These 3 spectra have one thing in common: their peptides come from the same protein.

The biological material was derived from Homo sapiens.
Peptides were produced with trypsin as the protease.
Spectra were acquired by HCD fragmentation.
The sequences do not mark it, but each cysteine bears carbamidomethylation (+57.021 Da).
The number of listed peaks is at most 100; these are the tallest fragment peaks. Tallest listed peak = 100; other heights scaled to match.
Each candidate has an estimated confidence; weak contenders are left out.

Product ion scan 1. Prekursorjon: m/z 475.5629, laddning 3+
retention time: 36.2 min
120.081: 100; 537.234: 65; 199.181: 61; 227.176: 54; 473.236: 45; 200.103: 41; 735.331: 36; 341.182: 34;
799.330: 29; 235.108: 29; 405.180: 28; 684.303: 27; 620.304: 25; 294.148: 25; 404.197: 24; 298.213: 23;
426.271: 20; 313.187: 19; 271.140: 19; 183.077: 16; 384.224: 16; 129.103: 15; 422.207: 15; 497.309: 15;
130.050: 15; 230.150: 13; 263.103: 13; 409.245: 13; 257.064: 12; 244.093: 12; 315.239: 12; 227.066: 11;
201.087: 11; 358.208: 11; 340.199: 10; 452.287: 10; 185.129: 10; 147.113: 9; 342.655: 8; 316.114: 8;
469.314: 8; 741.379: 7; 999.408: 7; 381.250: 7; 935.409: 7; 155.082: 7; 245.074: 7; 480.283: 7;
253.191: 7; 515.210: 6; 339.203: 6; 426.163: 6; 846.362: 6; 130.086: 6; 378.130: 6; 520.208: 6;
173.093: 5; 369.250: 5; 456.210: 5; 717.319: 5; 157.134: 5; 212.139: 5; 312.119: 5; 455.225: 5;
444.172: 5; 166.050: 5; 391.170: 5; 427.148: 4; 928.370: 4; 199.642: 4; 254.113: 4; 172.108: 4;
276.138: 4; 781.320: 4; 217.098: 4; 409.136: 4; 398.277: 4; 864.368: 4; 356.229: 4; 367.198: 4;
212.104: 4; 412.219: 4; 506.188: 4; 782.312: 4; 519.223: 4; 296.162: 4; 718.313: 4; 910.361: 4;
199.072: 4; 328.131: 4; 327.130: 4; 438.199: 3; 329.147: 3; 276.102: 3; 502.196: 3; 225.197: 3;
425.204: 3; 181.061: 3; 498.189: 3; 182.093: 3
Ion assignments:
- 120.081: imm. F
- 129.103: y1-18
- 130.086: y1-17
- 147.113: y1
- 157.134: int LA-28
- 172.108: int AQ-28
- 173.093: int AE-28
- 183.077: int AE-18
- 185.129: int LA
- 199.181: a2
- 200.103: int AQ
- 201.087: int AE
- 227.176: b2
- 230.150: y2-64
- 235.108: int DF-28
- 244.093: int DQ
- 263.103: int DF
- 271.140: int AQA
- 276.102: int QM[+15.9949]
- 276.138: y2-18
- 294.148: y2
- 298.213: b3
- 313.187: int LAQ
- 316.114: int AED
- 329.147: int QAE
- 342.655: y5^2
- 358.208: y3-64
- 378.130: int DFD
- 384.224: int LAQA
- 398.277: a4
- 404.197: y3-18
- 405.180: y3-17
- 409.245: b4-17
- 422.207: y3
- 426.271: b4
- 444.172: int QAED
- 469.314: a5
- 473.236: y4-64
- 480.283: b5-17
- 497.309: b5
- 506.188: int DFDQ
- 519.223: y4-18
- 520.208: y4-17
- 537.234: y4
- 620.304: y5-64
- 684.303: y5
- 735.331: y6-64
- 741.379: b7
- 781.320: y6-18
- 799.330: y6
- 910.361: y7-18
- 928.370: y7
- 935.409: y8-64
- 999.408: y8
Proposed peptide: LLAQAEDFDQM[+15.9949]K
Confidence: secure
Lower-ranked matches: none close

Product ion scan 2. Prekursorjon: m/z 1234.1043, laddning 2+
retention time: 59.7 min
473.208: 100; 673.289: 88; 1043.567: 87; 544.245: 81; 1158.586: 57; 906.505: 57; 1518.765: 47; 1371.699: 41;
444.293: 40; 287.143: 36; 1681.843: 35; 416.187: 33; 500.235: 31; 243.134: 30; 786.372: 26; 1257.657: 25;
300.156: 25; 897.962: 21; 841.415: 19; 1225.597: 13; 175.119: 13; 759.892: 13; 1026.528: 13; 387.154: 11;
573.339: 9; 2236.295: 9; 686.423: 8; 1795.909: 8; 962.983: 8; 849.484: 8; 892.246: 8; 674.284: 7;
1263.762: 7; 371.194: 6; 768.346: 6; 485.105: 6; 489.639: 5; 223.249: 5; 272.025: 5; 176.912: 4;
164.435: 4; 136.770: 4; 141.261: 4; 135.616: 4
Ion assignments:
- 175.119: y1
- 243.134: int LE
- 287.143: b2
- 300.156: int LEG
- 371.194: int LEGA
- 387.154: int EGAE
- 416.187: b3
- 444.293: y4
- 473.208: b4
- 544.245: b5
- 573.339: y5
- 673.289: b6
- 686.423: y6
- 759.892: y13^2
- 786.372: b7
- 841.415: y14^2
- 849.484: y7
- 897.962: y15^2
- 906.505: y8
- 1026.528: y18^2
- 1043.567: y9
- 1158.586: y10
- 1225.597: precursor-17^2
- 1257.657: y11
- 1371.699: y12
- 1518.765: y13
- 1681.843: y14
Proposed peptide: [+42.0106]-MLEGAELYFNVDHGYLEGLVR
Confidence: secure
Lower-ranked matches: none close

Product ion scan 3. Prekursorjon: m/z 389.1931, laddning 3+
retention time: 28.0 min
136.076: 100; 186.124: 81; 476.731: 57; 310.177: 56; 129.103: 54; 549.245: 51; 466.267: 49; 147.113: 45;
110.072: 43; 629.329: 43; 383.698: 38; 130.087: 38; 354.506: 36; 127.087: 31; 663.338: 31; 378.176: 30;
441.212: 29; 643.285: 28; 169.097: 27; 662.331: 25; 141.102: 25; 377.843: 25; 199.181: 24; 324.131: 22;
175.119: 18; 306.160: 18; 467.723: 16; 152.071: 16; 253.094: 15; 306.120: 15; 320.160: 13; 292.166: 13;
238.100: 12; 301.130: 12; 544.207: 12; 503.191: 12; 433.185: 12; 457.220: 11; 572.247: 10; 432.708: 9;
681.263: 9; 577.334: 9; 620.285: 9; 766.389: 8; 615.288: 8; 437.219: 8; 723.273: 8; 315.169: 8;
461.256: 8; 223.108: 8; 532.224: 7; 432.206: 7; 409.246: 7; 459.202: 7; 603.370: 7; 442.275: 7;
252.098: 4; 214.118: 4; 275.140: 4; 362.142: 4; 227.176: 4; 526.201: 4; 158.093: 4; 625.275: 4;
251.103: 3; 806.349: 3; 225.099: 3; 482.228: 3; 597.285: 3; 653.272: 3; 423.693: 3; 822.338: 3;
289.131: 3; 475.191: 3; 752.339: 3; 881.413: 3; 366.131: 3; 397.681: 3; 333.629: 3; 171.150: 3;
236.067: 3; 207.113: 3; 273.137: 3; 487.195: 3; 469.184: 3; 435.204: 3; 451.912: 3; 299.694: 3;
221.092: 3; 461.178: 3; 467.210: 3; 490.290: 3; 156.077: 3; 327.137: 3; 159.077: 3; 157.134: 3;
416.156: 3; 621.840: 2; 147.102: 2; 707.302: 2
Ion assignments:
- 110.072: imm. H
- 129.103: y1-18
- 130.087: y1-17
- 136.076: imm. Y
- 147.113: y1
- 186.124: a2
- 214.118: b2
- 221.092: int YG
- 225.099: int DH-28
- 253.094: int DH
- 273.137: int HY-28
- 292.166: y2-18
- 301.130: int HY
- 310.177: y2
- 315.169: y5^2
- 320.160: int YGV
- 324.131: int ADH
- 383.698: y6^2
- 409.246: y3
- 416.156: int DHY
- 432.206: y7-18^2
- 441.212: y7^2
- 457.220: int HYGV
- 466.267: y4
- 467.723: y8-18^2
- 476.731: y8^2
- 487.195: int ADHY
- 629.329: y5
- 766.389: y6
- 881.413: y7
Proposed peptide: NVADHYGVYK
Confidence: secure
Lower-ranked matches: none close

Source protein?
V-type proton ATPase subunit d 2 (ATP6V0D2, Q8N8Y2).

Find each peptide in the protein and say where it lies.
MLEGAELYFNVDHGYLEGLVR (1-21), LLAQAEDFDQMK (254-265), NVADHYGVYK (266-275).

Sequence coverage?
Of 350 residues, they cover 43 (12%).